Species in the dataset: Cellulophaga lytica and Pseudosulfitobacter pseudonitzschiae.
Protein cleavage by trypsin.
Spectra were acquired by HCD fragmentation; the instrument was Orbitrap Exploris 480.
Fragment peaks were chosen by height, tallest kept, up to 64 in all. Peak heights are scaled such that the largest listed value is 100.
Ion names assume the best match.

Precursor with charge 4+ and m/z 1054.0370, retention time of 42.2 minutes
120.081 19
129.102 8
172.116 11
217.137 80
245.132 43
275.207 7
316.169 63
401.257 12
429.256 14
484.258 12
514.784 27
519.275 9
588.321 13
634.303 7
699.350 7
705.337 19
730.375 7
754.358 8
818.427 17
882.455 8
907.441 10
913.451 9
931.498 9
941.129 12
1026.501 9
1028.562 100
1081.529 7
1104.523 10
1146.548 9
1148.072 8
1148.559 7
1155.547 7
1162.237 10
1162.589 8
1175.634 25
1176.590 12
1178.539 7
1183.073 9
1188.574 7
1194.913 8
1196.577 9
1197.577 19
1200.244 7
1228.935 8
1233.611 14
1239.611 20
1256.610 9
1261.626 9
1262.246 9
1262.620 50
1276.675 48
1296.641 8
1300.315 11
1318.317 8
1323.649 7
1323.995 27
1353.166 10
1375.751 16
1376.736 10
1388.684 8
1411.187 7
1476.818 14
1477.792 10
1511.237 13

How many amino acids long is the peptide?
38 residues.

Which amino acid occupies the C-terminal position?
The residue is lysine (K).

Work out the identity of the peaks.
275.207 [y2 +KK] | 519.275 [y4 +ED] | 634.303 [y5 +D] | 705.337 [y6 +A] | 818.427 [y7 +I] | 931.498 [y8 +I] | 1028.562 [y9 +P] | 514.784 [y9^2] | 1175.634 [y10 +F] | 588.321 [y10^2] | 1276.675 [y11 +T] | 1375.751 [y12 +V] | 1476.818 [y13 +T] | 1200.244 [y32^3] | 1323.649 [y36^3] | 245.132 [b2 +MI] | 316.169 [b3 +A] | 429.256 [b4 +L] | 730.375 [b7 +SVD] | 1026.501 [b19^2] | 1148.072 [b21^2 +NE] | 1197.577 [b22^2 +V] | 1261.626 [b23^2 +Q] | 129.102 [y1-H2O] | 1188.574 [b22-H2O^2] | 1411.187 [b26-NH3^2] | 1511.237 [b28-NH3^2] | 217.137 [a2] | 401.257 [a4] | 120.081 [imm F]

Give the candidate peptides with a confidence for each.
MIALSVDGAASHNEWIKDINEVQNTTVTFPIIADEDKK
How sure: 0.99
Alternative assignments: -

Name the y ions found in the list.
y2, y4, y5, y6, y7, y8, y9, y10, y11, y12, y13, y32 and y36.